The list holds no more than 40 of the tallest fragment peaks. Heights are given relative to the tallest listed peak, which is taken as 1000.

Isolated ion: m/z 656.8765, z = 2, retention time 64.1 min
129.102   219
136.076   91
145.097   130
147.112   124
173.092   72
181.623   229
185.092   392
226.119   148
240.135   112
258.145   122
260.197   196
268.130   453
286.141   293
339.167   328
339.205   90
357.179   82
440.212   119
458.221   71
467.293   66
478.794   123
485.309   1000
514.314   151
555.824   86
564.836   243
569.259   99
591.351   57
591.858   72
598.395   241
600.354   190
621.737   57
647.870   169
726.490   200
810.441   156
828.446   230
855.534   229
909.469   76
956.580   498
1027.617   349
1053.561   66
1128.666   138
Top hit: [Acetyl]-AATATEKLPQLK (confidence 99%)
Error: -1.0 ppm
Bonds covered: 10 of 11
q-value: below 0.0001
Neutral mass: 1311.738 Da
Fragment matches: 147.112 (y1); 260.197 (y2); 485.309 (y4); 598.395 (y5); 726.490 (y6); 855.534 (y7); 956.580 (y8); 478.794 (y8++); 1027.617 (y9); 514.314 (y9++); 1128.666 (y10); 564.836 (y10++); 600.354 (y11++); 185.092 (b2); 286.141 (b3); 357.179 (b4); 458.221 (b5); 828.446 (b8); 1053.561 (b10); 129.102 (y1-H2O); 591.351 (y11-H2O++); 268.130 (b3-H2O); 339.167 (b4-H2O); 440.212 (b5-H2O); 569.259 (b6-H2O); 810.441 (b8-H2O); 258.145 (a3); 647.870 (precursor-H2O++); 145.097 (int. AT-CO); 173.092 (int. AT); 226.119 (int. PQ); 339.205 (int. LPQ); 591.858 (y11-H2O++ isotope)

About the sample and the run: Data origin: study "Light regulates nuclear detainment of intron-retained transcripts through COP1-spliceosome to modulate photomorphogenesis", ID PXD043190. Material from Arabidopsis thaliana was analysed. Enzymatic digestion was performed using trypsin. Fragmentation by HCD; spectra measured on Orbitrap Fusion.